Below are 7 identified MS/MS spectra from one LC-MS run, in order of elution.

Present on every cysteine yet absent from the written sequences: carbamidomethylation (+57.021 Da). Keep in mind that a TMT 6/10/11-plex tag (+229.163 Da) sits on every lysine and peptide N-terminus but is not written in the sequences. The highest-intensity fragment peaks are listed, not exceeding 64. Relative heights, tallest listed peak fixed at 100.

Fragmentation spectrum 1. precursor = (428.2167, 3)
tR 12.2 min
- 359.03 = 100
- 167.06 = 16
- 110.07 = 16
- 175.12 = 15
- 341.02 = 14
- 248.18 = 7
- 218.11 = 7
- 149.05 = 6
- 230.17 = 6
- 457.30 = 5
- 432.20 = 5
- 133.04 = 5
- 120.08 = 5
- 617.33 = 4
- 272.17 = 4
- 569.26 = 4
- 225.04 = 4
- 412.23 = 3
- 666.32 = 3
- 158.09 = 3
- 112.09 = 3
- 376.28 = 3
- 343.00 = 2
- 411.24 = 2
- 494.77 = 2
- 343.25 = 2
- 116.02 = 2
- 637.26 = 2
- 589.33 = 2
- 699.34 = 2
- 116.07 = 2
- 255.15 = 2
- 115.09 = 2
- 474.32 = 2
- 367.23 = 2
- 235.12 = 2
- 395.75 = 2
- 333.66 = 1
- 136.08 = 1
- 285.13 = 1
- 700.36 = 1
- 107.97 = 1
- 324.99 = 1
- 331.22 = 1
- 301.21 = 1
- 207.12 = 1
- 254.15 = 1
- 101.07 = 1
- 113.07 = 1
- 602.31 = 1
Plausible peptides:
1) INCPHCPR - 99%
PTMs: only the fixed ones
Calculated mass: 1281.6273 Da
Intensity explained: 29%
Cleavages seen: 7 of 7
Explained peaks:
- 359.03 = 100 (?)
- 167.06 = 16 (?)
- 110.07 = 16 (imm. H)
- 175.12 = 15 (y1)
- 341.02 = 14 (?)
- 248.18 = 7 (?)
- 218.11 = 7 (?)
- 149.05 = 6 (?)
- 230.17 = 6 (whole tag)
- 457.30 = 5 (b2)
- 432.20 = 5 (y3)
- 133.04 = 5 (imm. C(cam))
- 120.08 = 5 (?)
- 617.33 = 4 (b3)
- 272.17 = 4 (y2)
- 569.26 = 4 (y4)
- 225.04 = 4 (?)
- 412.23 = 3 (?)
- 666.32 = 3 (y5)
- 158.09 = 3 (y1-NH3)
- 112.09 = 3 (imm. R-NH3)
- 376.28 = 3 (?)
- 343.00 = 2 (?)
- 411.24 = 2 (?)
- 494.77 = 2 (?)
- 343.25 = 2 (b1)
- 116.02 = 2 (?)
- 637.26 = 2 (?)
- 589.33 = 2 (a3)
- 699.34 = 2 (?)
- 116.07 = 2 (?)
- 255.15 = 2 (y2-NH3)
- 115.09 = 2 (?)
- 474.32 = 2 (?)
- 367.23 = 2 (?)
- 235.12 = 2 (?)
- 395.75 = 2 (?)
- 333.66 = 1 (y5(2+))
- 136.08 = 1 (?)
- 285.13 = 1 (y4(2+))
- 700.36 = 1 (?)
- 107.97 = 1 (?)
- 324.99 = 1 (?)
- 331.22 = 1 (?)
- 301.21 = 1 (?)
- 207.12 = 1 (?)
- 254.15 = 1 (?)
- 101.07 = 1 (?)
- 113.07 = 1 (?)
- 602.31 = 1 (?)

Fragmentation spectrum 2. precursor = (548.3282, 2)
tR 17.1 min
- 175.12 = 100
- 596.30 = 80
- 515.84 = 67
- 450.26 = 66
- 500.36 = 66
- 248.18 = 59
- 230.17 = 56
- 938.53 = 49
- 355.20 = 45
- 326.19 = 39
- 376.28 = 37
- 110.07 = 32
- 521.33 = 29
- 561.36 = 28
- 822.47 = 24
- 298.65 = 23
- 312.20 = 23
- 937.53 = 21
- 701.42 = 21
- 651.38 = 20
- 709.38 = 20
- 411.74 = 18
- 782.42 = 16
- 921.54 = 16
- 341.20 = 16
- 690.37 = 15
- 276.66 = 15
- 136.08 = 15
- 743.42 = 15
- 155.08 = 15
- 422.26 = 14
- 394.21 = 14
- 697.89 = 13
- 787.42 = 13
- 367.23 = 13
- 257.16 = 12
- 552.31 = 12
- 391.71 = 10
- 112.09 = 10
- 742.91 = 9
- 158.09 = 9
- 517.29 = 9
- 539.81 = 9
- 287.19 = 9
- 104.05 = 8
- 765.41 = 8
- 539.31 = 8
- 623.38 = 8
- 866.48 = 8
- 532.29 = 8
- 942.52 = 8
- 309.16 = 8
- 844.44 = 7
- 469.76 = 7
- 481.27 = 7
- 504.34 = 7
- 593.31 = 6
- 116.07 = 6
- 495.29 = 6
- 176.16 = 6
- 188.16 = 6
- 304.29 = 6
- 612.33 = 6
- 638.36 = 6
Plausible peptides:
1) GGHDILVR - 98%
PTMs: only the fixed ones
Calculated mass: 1094.6399 Da
Intensity explained: 40%
Cleavages seen: 6 of 7
Explained peaks:
- 175.12 = 100 (y1)
- 596.30 = 80 (b4)
- 515.84 = 67 (?)
- 450.26 = 66 (?)
- 500.36 = 66 (y4)
- 248.18 = 59 (?)
- 230.17 = 56 (whole tag)
- 938.53 = 49 (?)
- 355.20 = 45 (b5(2+))
- 326.19 = 39 (?)
- 376.28 = 37 (?)
- 110.07 = 32 (imm. H)
- 521.33 = 29 (?)
- 561.36 = 28 (?)
- 822.47 = 24 (b6)
- 298.65 = 23 (b4(2+))
- 312.20 = 23 (?)
- 937.53 = 21 (?)
- 701.42 = 21 (?)
- 651.38 = 20 (?)
- 709.38 = 20 (b5)
- 411.74 = 18 (b6(2+))
- 782.42 = 16 (?)
- 921.54 = 16 (b7)
- 341.20 = 16 (?)
- 690.37 = 15 (?)
- 276.66 = 15 (?)
- 136.08 = 15 (?)
- 743.42 = 15 (?)
- 155.08 = 15 (?)
- 422.26 = 14 (?)
- 394.21 = 14 (?)
- 697.89 = 13 (?)
- 787.42 = 13 (?)
- 367.23 = 13 (?)
- 257.16 = 12 (y2-NH3)
- 552.31 = 12 (?)
- 391.71 = 10 (?)
- 112.09 = 10 (imm. R-NH3)
- 742.91 = 9 (?)
- 158.09 = 9 (y1-NH3)
- 517.29 = 9 (?)
- 539.81 = 9 (parent-NH3(2+))
- 287.19 = 9 (b1)
- 104.05 = 8 (?)
- 765.41 = 8 (?)
- 539.31 = 8 (?)
- 623.38 = 8 (?)
- 866.48 = 8 (?)
- 532.29 = 8 (?)
- 942.52 = 8 (?)
- 309.16 = 8 (?)
- 844.44 = 7 (?)
- 469.76 = 7 (?)
- 481.27 = 7 (b3)
- 504.34 = 7 (?)
- 593.31 = 6 (?)
- 116.07 = 6 (?)
- 495.29 = 6 (?)
- 176.16 = 6 (?)
- 188.16 = 6 (?)
- 304.29 = 6 (?)
- 612.33 = 6 (?)
- 638.36 = 6 (?)

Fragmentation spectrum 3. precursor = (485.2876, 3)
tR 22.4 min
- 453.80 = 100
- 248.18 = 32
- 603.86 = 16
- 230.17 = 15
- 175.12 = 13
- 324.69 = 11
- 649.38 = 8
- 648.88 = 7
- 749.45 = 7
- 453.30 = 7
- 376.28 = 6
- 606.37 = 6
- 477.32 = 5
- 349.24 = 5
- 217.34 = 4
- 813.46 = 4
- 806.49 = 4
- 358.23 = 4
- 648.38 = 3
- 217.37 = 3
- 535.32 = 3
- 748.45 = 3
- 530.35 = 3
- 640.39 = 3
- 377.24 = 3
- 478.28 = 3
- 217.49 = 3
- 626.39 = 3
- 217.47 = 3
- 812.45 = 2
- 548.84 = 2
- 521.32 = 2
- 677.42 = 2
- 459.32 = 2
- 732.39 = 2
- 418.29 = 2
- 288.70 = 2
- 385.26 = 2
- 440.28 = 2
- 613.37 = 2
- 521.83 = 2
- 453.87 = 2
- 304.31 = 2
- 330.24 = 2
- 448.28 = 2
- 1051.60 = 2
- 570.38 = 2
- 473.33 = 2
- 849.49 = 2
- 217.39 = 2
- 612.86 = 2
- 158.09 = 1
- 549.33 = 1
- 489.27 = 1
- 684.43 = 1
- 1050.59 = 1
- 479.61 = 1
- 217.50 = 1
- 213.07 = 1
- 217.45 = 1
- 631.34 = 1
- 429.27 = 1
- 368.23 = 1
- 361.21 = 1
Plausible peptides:
1) RFDTVETK - 90%
PTMs: only the fixed ones
Calculated mass: 1452.8342 Da
Intensity explained: 16%
Cleavages seen: 4 of 7
Explained peaks:
- 453.80 = 100 (?)
- 248.18 = 32 (?)
- 603.86 = 16 (?)
- 230.17 = 15 (whole tag)
- 175.12 = 13 (?)
- 324.69 = 11 (b3(2+))
- 649.38 = 8 (?)
- 648.88 = 7 (?)
- 749.45 = 7 (?)
- 453.30 = 7 (?)
- 376.28 = 6 (y1)
- 606.37 = 6 (y3)
- 477.32 = 5 (y2)
- 349.24 = 5 (?)
- 217.34 = 4 (?)
- 813.46 = 4 (?)
- 806.49 = 4 (y5)
- 358.23 = 4 (?)
- 648.38 = 3 (?)
- 217.37 = 3 (?)
- 535.32 = 3 (?)
- 748.45 = 3 (?)
- 530.35 = 3 (?)
- 640.39 = 3 (?)
- 377.24 = 3 (?)
- 478.28 = 3 (?)
- 217.49 = 3 (?)
- 626.39 = 3 (?)
- 217.47 = 3 (?)
- 812.45 = 2 (?)
- 548.84 = 2 (?)
- 521.32 = 2 (?)
- 677.42 = 2 (?)
- 459.32 = 2 (y2-H2O)
- 732.39 = 2 (b4-NH3)
- 418.29 = 2 (?)
- 288.70 = 2 (?)
- 385.26 = 2 (?)
- 440.28 = 2 (?)
- 613.37 = 2 (?)
- 521.83 = 2 (?)
- 453.87 = 2 (?)
- 304.31 = 2 (?)
- 330.24 = 2 (?)
- 448.28 = 2 (?)
- 1051.60 = 2 (?)
- 570.38 = 2 (?)
- 473.33 = 2 (?)
- 849.49 = 2 (?)
- 217.39 = 2 (?)
- 612.86 = 2 (?)
- 158.09 = 1 (?)
- 549.33 = 1 (?)
- 489.27 = 1 (b6(2+))
- 684.43 = 1 (?)
- 1050.59 = 1 (?)
- 479.61 = 1 (parent-NH3(3+))
- 217.50 = 1 (?)
- 213.07 = 1 (?)
- 217.45 = 1 (?)
- 631.34 = 1 (b3-NH3)
- 429.27 = 1 (?)
- 368.23 = 1 (?)
- 361.21 = 1 (?)

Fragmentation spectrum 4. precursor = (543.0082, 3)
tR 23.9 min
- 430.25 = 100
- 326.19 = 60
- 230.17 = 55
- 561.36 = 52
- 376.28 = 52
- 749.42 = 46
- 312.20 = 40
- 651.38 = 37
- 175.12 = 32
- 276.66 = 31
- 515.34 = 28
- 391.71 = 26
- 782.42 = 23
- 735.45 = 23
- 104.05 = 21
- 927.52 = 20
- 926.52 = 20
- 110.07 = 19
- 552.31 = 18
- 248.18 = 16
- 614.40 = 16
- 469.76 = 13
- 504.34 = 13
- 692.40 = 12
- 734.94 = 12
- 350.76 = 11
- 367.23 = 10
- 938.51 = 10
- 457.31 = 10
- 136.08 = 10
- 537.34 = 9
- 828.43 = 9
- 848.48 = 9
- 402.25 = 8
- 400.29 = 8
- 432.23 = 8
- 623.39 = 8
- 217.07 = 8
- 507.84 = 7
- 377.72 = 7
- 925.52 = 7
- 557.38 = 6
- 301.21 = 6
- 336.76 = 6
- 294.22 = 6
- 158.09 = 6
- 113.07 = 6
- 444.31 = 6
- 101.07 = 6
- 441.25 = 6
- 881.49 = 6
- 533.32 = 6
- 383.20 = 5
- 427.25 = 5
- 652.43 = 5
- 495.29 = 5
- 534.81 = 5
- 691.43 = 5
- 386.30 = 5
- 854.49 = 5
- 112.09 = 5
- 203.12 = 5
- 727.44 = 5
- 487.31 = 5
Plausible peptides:
1) KLVNTVNPGAR - 90%
PTMs: only the fixed ones
Calculated mass: 1625.9983 Da
Intensity explained: 17%
Cleavages seen: 7 of 10
Explained peaks:
- 430.25 = 100 (?)
- 326.19 = 60 (?)
- 230.17 = 55 (whole tag)
- 561.36 = 52 (?)
- 376.28 = 52 (?)
- 749.42 = 46 (?)
- 312.20 = 40 (?)
- 651.38 = 37 (?)
- 175.12 = 32 (y1)
- 276.66 = 31 (?)
- 515.34 = 28 (?)
- 391.71 = 26 (?)
- 782.42 = 23 (?)
- 735.45 = 23 (?)
- 104.05 = 21 (?)
- 927.52 = 20 (?)
- 926.52 = 20 (?)
- 110.07 = 19 (?)
- 552.31 = 18 (?)
- 248.18 = 16 (?)
- 614.40 = 16 (b7(2+))
- 469.76 = 13 (?)
- 504.34 = 13 (?)
- 692.40 = 12 (?)
- 734.94 = 12 (?)
- 350.76 = 11 (b2(2+))
- 367.23 = 10 (?)
- 938.51 = 10 (?)
- 457.31 = 10 (?)
- 136.08 = 10 (?)
- 537.34 = 9 (parent-NH3(3+))
- 828.43 = 9 (y8)
- 848.48 = 9 (?)
- 402.25 = 8 (?)
- 400.29 = 8 (b3(2+))
- 432.23 = 8 (?)
- 623.39 = 8 (?)
- 217.07 = 8 (?)
- 507.84 = 7 (b5(2+))
- 377.72 = 7 (?)
- 925.52 = 7 (?)
- 557.38 = 6 (b6(2+))
- 301.21 = 6 (?)
- 336.76 = 6 (?)
- 294.22 = 6 (b1(2+))
- 158.09 = 6 (y1-NH3)
- 113.07 = 6 (?)
- 444.31 = 6 (?)
- 101.07 = 6 (?)
- 441.25 = 6 (?)
- 881.49 = 6 (?)
- 533.32 = 6 (?)
- 383.20 = 5 (y4-NH3)
- 427.25 = 5 (?)
- 652.43 = 5 (?)
- 495.29 = 5 (?)
- 534.81 = 5 (?)
- 691.43 = 5 (?)
- 386.30 = 5 (?)
- 854.49 = 5 (?)
- 112.09 = 5 (imm. R-NH3)
- 203.12 = 5 (?)
- 727.44 = 5 (?)
- 487.31 = 5 (?)

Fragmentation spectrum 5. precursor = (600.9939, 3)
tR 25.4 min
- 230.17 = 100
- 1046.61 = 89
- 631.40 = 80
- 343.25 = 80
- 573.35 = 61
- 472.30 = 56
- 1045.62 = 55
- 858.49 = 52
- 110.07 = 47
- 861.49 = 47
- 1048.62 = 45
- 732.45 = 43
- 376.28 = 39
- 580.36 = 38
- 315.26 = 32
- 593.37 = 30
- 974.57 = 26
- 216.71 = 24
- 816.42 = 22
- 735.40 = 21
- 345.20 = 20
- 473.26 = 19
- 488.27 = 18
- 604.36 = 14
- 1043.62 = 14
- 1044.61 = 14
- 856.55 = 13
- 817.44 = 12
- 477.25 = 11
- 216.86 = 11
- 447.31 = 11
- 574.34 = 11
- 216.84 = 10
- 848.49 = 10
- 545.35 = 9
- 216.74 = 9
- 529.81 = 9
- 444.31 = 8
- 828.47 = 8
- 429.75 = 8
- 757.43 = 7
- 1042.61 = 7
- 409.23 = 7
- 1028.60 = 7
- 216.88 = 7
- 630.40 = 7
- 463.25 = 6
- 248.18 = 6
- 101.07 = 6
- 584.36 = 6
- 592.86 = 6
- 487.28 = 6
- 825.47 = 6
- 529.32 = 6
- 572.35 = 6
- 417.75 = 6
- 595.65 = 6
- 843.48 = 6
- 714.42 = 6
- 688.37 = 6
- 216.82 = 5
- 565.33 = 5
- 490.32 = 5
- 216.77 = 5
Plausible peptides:
1) ACINQHLMNNK - 90%
PTMs: only the fixed ones
Calculated mass: 1799.9540 Da
Intensity explained: 21%
Cleavages seen: 7 of 10
Explained peaks:
- 230.17 = 100 (whole tag)
- 1046.61 = 89 (?)
- 631.40 = 80 (?)
- 343.25 = 80 (?)
- 573.35 = 61 (?)
- 472.30 = 56 (?)
- 1045.62 = 55 (?)
- 858.49 = 52 (?)
- 110.07 = 47 (imm. H)
- 861.49 = 47 (?)
- 1048.62 = 45 (?)
- 732.45 = 43 (?)
- 376.28 = 39 (y1)
- 580.36 = 38 (?)
- 315.26 = 32 (?)
- 593.37 = 30 (?)
- 974.57 = 26 (?)
- 216.71 = 24 (?)
- 816.42 = 22 (b5)
- 735.40 = 21 (y4)
- 345.20 = 20 (?)
- 473.26 = 19 (?)
- 488.27 = 18 (?)
- 604.36 = 14 (y3)
- 1043.62 = 14 (?)
- 1044.61 = 14 (?)
- 856.55 = 13 (?)
- 817.44 = 12 (?)
- 477.25 = 11 (b6(2+))
- 216.86 = 11 (?)
- 447.31 = 11 (?)
- 574.34 = 11 (?)
- 216.84 = 10 (?)
- 848.49 = 10 (y5)
- 545.35 = 9 (?)
- 216.74 = 9 (?)
- 529.81 = 9 (?)
- 444.31 = 8 (?)
- 828.47 = 8 (?)
- 429.75 = 8 (?)
- 757.43 = 7 (?)
- 1042.61 = 7 (?)
- 409.23 = 7 (?)
- 1028.60 = 7 (?)
- 216.88 = 7 (?)
- 630.40 = 7 (?)
- 463.25 = 6 (?)
- 248.18 = 6 (?)
- 101.07 = 6 (imm. Q)
- 584.36 = 6 (?)
- 592.86 = 6 (?)
- 487.28 = 6 (?)
- 825.47 = 6 (?)
- 529.32 = 6 (?)
- 572.35 = 6 (?)
- 417.75 = 6 (?)
- 595.65 = 6 (?)
- 843.48 = 6 (?)
- 714.42 = 6 (?)
- 688.37 = 6 (b4)
- 216.82 = 5 (?)
- 565.33 = 5 (?)
- 490.32 = 5 (y2)
- 216.77 = 5 (?)

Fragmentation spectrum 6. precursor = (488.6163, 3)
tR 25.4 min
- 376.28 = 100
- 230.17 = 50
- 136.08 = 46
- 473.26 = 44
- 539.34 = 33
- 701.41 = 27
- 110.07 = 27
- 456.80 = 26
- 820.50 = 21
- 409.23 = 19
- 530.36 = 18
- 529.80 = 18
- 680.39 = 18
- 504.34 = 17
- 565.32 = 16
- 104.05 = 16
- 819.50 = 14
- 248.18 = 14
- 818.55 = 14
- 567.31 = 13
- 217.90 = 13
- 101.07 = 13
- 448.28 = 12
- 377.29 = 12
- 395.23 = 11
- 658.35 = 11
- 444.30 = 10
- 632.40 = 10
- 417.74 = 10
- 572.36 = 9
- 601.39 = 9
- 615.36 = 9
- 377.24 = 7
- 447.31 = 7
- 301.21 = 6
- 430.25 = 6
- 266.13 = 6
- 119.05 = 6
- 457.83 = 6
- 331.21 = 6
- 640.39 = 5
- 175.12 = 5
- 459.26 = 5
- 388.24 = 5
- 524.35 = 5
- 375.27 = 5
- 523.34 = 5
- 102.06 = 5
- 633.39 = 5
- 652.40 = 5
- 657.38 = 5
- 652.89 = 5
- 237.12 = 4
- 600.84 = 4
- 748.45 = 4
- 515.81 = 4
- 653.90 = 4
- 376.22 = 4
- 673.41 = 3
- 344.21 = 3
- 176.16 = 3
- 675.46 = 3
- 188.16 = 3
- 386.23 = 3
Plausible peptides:
1) TIQEMQQK - 99%
PTMs: only the fixed ones
Calculated mass: 1462.8219 Da
Intensity explained: 34%
Cleavages seen: 7 of 7
Explained peaks:
- 376.28 = 100 (y1)
- 230.17 = 50 (whole tag)
- 136.08 = 46 (?)
- 473.26 = 44 (?)
- 539.34 = 33 (?)
- 701.41 = 27 (b4)
- 110.07 = 27 (?)
- 456.80 = 26 (?)
- 820.50 = 21 (?)
- 409.23 = 19 (?)
- 530.36 = 18 (?)
- 529.80 = 18 (?)
- 680.39 = 18 (?)
- 504.34 = 17 (y2)
- 565.32 = 16 (?)
- 104.05 = 16 (imm. M)
- 819.50 = 14 (?)
- 248.18 = 14 (?)
- 818.55 = 14 (?)
- 567.31 = 13 (y7(2+))
- 217.90 = 13 (?)
- 101.07 = 13 (imm. Q)
- 448.28 = 12 (?)
- 377.29 = 12 (?)
- 395.23 = 11 (?)
- 658.35 = 11 (?)
- 444.30 = 10 (b2)
- 632.40 = 10 (y3)
- 417.74 = 10 (?)
- 572.36 = 9 (b3)
- 601.39 = 9 (?)
- 615.36 = 9 (y3-NH3)
- 377.24 = 7 (?)
- 447.31 = 7 (?)
- 301.21 = 6 (?)
- 430.25 = 6 (?)
- 266.13 = 6 (?)
- 119.05 = 6 (?)
- 457.83 = 6 (?)
- 331.21 = 6 (b1)
- 640.39 = 5 (?)
- 175.12 = 5 (?)
- 459.26 = 5 (?)
- 388.24 = 5 (?)
- 524.35 = 5 (?)
- 375.27 = 5 (?)
- 523.34 = 5 (?)
- 102.06 = 5 (imm. E)
- 633.39 = 5 (?)
- 652.40 = 5 (?)
- 657.38 = 5 (?)
- 652.89 = 5 (?)
- 237.12 = 4 (?)
- 600.84 = 4 (?)
- 748.45 = 4 (?)
- 515.81 = 4 (?)
- 653.90 = 4 (?)
- 376.22 = 4 (?)
- 673.41 = 3 (a4)
- 344.21 = 3 (?)
- 176.16 = 3 (?)
- 675.46 = 3 (?)
- 188.16 = 3 (?)
- 386.23 = 3 (?)

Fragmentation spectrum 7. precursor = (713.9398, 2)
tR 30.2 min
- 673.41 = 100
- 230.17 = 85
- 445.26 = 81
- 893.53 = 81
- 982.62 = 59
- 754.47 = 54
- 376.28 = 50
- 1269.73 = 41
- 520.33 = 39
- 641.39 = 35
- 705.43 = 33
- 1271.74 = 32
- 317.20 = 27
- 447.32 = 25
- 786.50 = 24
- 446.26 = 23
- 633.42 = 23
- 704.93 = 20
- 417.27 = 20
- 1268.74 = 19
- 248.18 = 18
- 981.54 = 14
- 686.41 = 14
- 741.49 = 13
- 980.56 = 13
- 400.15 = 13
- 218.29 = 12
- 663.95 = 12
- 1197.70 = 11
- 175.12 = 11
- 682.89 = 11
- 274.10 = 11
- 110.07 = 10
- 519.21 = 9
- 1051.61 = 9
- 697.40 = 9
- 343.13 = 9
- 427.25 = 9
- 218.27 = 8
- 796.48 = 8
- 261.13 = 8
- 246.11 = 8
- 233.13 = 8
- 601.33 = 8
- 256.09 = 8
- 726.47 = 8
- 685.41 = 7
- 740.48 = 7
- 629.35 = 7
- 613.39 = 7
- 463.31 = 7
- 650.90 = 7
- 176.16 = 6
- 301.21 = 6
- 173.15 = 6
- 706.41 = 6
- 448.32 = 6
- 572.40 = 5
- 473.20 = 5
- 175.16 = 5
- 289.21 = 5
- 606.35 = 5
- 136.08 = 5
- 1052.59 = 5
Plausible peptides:
1) SQPVLPEAK - 99%
PTMs: only the fixed ones
Calculated mass: 1425.8597 Da
Intensity explained: 51%
Cleavages seen: 6 of 8
Explained peaks:
- 673.41 = 100 (y4)
- 230.17 = 85 (whole tag)
- 445.26 = 81 (b2)
- 893.53 = 81 (?)
- 982.62 = 59 (y7)
- 754.47 = 54 (b5)
- 376.28 = 50 (y1)
- 1269.73 = 41 (?)
- 520.33 = 39 (?)
- 641.39 = 35 (b4)
- 705.43 = 33 (parent-NH3(2+))
- 1271.74 = 32 (?)
- 317.20 = 27 (b1)
- 447.32 = 25 (?)
- 786.50 = 24 (y5)
- 446.26 = 23 (?)
- 633.42 = 23 (?)
- 704.93 = 20 (parent-H2O(2+))
- 417.27 = 20 (a2)
- 1268.74 = 19 (?)
- 248.18 = 18 (?)
- 981.54 = 14 (?)
- 686.41 = 14 (?)
- 741.49 = 13 (?)
- 980.56 = 13 (b7)
- 400.15 = 13 (?)
- 218.29 = 12 (?)
- 663.95 = 12 (?)
- 1197.70 = 11 (?)
- 175.12 = 11 (?)
- 682.89 = 11 (?)
- 274.10 = 11 (?)
- 110.07 = 10 (?)
- 519.21 = 9 (?)
- 1051.61 = 9 (b8)
- 697.40 = 9 (?)
- 343.13 = 9 (?)
- 427.25 = 9 (b2-H2O)
- 218.27 = 8 (?)
- 796.48 = 8 (?)
- 261.13 = 8 (?)
- 246.11 = 8 (?)
- 233.13 = 8 (?)
- 601.33 = 8 (?)
- 256.09 = 8 (?)
- 726.47 = 8 (a5)
- 685.41 = 7 (?)
- 740.48 = 7 (?)
- 629.35 = 7 (?)
- 613.39 = 7 (a4)
- 463.31 = 7 (?)
- 650.90 = 7 (?)
- 176.16 = 6 (?)
- 301.21 = 6 (?)
- 173.15 = 6 (?)
- 706.41 = 6 (?)
- 448.32 = 6 (?)
- 572.40 = 5 (?)
- 473.20 = 5 (?)
- 175.16 = 5 (?)
- 289.21 = 5 (a1)
- 606.35 = 5 (?)
- 136.08 = 5 (?)
- 1052.59 = 5 (?)

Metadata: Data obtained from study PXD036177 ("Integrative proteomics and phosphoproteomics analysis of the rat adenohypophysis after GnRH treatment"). The sample comes from Rattus norvegicus. Sample conditions: material: adenohypophysis; multiplexed conditions: negative control and GnRH (gonadorelin) treated. Proteins were proteolysed with trypsin. Run on Q Exactive HF, fragmented with HCD.